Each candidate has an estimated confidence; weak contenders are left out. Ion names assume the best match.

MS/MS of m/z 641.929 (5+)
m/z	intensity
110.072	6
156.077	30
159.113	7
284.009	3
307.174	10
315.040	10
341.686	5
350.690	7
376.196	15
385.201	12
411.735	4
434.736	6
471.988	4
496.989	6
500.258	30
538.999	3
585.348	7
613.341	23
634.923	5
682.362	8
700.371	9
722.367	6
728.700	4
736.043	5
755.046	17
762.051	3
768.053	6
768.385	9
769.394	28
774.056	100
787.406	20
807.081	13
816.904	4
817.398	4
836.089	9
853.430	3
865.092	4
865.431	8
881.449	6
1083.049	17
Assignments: {"y1": 156.077, "y14(2+)": 816.904, "y20(3+)": 736.043, "y21(3+)": 755.046, "y22(3+)": 774.056, "y23(3+)": 807.081, "y24(3+)": 836.089, "y25(3+)": 865.092, "b6": 500.258, "b7": 613.341, "b7(2+)": 307.174, "b8": 700.371, "b8(2+)": 350.690, "b9": 787.406, "b8-H2O": 682.362, "b8-H2O(2+)": 341.686, "b9-H2O": 769.394, "b9-H2O(2+)": 385.201, "b10-H2O(2+)": 434.736, "a7": 585.348, "imm(H)": 110.072, "y25(3+)+i": 865.431}
Plausible peptides:
1. RATGGGLSSVGGGSSTIKYTTTSSSSRKSYKH: good, 90%
PTMs: none
Elemental formula: C133H221N43O49
Theoretical neutral mass: 3204.6123 Da
Source protein: Keratin, type II cytoskeletal 6B (KRT6B, P04259)
Residues: 533-564
Precursor neutral mass: 3204.609 Da

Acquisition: Sample origin: Homo sapiens. The spectra were recorded with HCD fragmentation.